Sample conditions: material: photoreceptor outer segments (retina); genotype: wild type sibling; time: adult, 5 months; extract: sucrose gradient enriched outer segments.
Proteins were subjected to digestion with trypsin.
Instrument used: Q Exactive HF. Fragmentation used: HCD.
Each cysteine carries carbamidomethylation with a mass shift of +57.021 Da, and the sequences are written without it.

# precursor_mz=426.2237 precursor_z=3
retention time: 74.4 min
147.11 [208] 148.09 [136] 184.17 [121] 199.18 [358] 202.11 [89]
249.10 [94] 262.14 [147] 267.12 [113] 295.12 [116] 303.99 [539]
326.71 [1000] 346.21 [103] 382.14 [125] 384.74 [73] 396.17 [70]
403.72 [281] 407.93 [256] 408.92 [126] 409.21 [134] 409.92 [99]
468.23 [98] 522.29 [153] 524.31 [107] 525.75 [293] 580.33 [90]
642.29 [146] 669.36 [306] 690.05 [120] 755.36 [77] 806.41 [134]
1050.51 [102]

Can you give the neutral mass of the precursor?
With 1.00728 as the proton mass, (m/z − 1.00728) × 3 = 1275.649 Da.

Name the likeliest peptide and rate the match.
LIDEHFLFDK
Confidence: near certain

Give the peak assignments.
y1: 147.11
a2: 199.18
y2: 262.14
int(DEH): 382.14
y6^2: 403.72
y3: 409.21
y7^2: 468.23
y4: 522.29
y8^2: 525.75
y5: 669.36
y6: 806.41
y8: 1050.51

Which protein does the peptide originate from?
Creatine kinase S-type, mitochondrial isoform X2 (ckmt2b, A0AC58JL81), residues 216 to 225; number of other genes with the same peptide: 1.

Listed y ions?
y1, y2, y3, y4, y5, y6, y7 and y8.

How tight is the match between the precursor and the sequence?
Computed m/z 426.2239, giving -0.5 ppm error.

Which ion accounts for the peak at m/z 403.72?
The peak at m/z 403.72 is the ion y6^2, which here means the last 6 residues (HFLFDK), charge 2+.